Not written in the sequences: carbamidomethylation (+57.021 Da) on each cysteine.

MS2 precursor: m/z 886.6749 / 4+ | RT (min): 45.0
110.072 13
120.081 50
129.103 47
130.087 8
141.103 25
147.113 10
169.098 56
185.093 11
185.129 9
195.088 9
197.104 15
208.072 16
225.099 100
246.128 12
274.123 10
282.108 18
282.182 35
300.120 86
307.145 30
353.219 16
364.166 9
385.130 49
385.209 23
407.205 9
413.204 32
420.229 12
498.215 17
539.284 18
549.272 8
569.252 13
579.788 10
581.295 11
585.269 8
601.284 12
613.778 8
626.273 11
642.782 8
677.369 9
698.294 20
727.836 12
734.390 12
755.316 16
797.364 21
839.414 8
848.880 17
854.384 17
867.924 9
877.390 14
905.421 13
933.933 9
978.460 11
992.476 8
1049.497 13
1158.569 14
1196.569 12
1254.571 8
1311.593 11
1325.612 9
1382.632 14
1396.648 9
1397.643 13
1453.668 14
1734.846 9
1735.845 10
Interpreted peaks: no ion series assigned
First choice: no confident match
Observed mass: 3542.670 Da

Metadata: The sample material stems from Equus caballus. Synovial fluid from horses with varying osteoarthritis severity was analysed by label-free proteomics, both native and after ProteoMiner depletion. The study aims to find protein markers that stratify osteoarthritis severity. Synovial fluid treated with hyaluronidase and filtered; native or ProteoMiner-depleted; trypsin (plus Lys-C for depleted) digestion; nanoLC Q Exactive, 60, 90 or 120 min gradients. Conditions of this sample: material: synovial fluid; extract: native (no depletion). Protease used: trypsin. The measurements were made on Q Exactive.